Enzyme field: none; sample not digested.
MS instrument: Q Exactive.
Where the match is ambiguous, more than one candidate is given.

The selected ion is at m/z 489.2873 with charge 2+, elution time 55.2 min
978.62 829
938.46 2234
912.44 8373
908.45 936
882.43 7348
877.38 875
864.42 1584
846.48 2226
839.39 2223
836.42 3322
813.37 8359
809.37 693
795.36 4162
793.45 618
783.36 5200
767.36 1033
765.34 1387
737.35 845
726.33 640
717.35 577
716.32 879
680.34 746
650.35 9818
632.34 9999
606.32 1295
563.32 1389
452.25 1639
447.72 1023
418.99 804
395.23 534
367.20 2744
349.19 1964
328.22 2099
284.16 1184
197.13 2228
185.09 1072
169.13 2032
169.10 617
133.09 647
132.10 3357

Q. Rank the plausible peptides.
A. SPVPAPTPVL (confidence 99%)

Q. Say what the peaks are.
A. 132.10 is y1; 185.09 is b2; 284.16 is b3; 328.22 is y3; 367.20 is int(PAPT); 395.23 is int(PTPV); 452.25 is b5; 563.32 is int(PVPAPT); 632.34 is b7-H2O; 650.35 is b7; 846.48 is b9